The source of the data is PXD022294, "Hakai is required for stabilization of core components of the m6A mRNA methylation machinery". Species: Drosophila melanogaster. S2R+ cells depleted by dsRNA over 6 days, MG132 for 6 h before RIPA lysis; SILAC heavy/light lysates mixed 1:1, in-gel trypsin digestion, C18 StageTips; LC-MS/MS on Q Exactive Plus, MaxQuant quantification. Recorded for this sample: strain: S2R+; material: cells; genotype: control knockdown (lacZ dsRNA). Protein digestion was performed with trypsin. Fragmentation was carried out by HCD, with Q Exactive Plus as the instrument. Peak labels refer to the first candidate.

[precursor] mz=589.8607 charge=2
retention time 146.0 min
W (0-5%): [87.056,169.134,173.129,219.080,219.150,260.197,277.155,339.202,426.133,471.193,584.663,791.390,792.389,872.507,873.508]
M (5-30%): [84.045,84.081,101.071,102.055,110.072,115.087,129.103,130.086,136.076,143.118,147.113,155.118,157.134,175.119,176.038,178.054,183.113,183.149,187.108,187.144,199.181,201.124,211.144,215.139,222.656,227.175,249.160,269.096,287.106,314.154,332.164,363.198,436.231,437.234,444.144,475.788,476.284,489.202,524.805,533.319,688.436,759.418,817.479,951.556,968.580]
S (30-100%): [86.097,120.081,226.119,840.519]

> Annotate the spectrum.
m/z 147.113: y1
m/z 260.197: y2
m/z 840.519: y7
m/z 968.580: y8
m/z 533.319: y9(2+)
m/z 211.144: b2
m/z 339.202: b3
m/z 129.103: y1-H2O
m/z 130.086: y1-NH3
m/z 951.556: y8-NH3
m/z 475.788: y8-H2O(2+)
m/z 476.284: y8-NH3(2+)
m/z 524.805: y9-NH3(2+)
m/z 183.149: a2
m/z 84.045: immonium E-H2O
m/z 84.081: immonium K-NH3
m/z 86.097: immonium L/I
m/z 101.071: immonium Q
m/z 102.055: immonium E

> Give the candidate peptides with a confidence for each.
#1 LPQPELQLIK, probability 0.99

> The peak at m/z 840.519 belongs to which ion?
Identity of m/z 840.519: y7 - the last 7 residues (PELQLIK), charge 1+.